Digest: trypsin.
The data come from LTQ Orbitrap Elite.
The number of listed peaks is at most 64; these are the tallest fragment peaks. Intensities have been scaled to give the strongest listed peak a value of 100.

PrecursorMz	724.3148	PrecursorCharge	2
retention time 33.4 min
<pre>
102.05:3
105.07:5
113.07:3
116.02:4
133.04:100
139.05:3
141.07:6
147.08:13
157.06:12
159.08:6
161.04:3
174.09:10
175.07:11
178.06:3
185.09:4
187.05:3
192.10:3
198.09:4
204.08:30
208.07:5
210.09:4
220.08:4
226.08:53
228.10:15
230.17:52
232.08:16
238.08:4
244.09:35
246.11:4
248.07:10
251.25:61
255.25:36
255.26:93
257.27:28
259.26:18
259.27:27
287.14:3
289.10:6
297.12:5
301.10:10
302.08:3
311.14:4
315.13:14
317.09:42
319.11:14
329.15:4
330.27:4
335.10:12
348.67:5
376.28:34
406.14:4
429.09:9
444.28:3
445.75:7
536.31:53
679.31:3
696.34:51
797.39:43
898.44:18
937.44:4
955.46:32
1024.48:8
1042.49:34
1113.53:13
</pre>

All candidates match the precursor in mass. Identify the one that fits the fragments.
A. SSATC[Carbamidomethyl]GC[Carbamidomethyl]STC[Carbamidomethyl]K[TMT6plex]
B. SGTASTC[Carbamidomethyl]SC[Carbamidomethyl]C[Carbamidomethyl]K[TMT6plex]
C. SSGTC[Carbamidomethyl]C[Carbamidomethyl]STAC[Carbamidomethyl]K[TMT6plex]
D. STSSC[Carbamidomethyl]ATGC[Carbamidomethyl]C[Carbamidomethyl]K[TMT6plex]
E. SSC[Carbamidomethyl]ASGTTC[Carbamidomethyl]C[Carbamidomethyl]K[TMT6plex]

SSC[Carbamidomethyl]ASGTTC[Carbamidomethyl]C[Carbamidomethyl]K[TMT6plex], choice E. The matched b and y ions number 4 for A, 4 for B, 4 for C, 3 for D and 11 for E.

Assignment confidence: very high
Fragment ions: 133.04 is imm. C(cam), 147.08 is a2, 157.06 is b2-H2O, 175.07 is b2, 228.10 is internal SGT-H2O, 230.17 is tag ion, 246.11 is internal SGT, 301.10 is internal SC[Carbamidomethyl]A-H2O, 317.09 is b3-H2O, 319.11 is internal SC[Carbamidomethyl]A, 335.10 is b3, 376.28 is y1, 406.14 is b4, 536.31 is y2, 679.31 is y3-NH3, 696.34 is y3, 797.39 is y4, 898.44 is y5, 937.44 is y6-H2O, 955.46 is y6, 1024.48 is y7-H2O, 1042.49 is y7, 1113.53 is y8